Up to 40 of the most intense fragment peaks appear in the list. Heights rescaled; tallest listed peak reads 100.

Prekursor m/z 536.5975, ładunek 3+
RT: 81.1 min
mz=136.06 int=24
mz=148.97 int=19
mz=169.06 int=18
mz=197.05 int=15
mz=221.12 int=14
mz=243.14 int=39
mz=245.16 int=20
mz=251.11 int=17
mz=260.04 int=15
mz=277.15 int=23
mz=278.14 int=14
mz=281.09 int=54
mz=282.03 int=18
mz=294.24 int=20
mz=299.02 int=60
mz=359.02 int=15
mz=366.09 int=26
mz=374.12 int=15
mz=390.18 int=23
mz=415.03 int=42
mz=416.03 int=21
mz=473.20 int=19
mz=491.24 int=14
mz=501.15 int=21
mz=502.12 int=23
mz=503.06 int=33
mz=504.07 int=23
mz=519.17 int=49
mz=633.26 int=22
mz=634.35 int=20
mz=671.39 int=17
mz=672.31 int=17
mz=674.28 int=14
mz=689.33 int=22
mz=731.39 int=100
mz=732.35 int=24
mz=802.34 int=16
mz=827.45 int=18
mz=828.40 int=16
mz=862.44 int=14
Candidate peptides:
1. LEMQMLMPVSWSR - 0.99
Modified residues: none
Calculated monoisotopic mass: 1606.7670 Da
Precursor mass error: +2.3 ppm
Intensity explained: 32%
Bond coverage: 7 of 12
Organism: Homo sapiens
Neutral mass: 1606.771 Da
Residues the ladder does not order: L1-E2, V9-R13
Marked peaks:
ion	m/z
y5	634.35
y6	731.39
y6^2	366.09
y7	862.44
b2	243.14
b3	374.12
b4	502.12
b5	633.26
y2-NH3	245.16
b11^2 or y11-H2O^2	674.28
y6+i	732.35

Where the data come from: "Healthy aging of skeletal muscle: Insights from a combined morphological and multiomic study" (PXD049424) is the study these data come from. Sample: Homo sapiens. Sample conditions: material: skeletal muscle biopsy; clinical group: healthy (no neuromuscular disorder); extract: whole tissue protein lysate, tryptic digest. Proteins were cut into peptides with trypsin. Run on Orbitrap Fusion Lumos, fragmented with HCD. Fragments were measured at unit resolution, so match them within 0.5 m/z.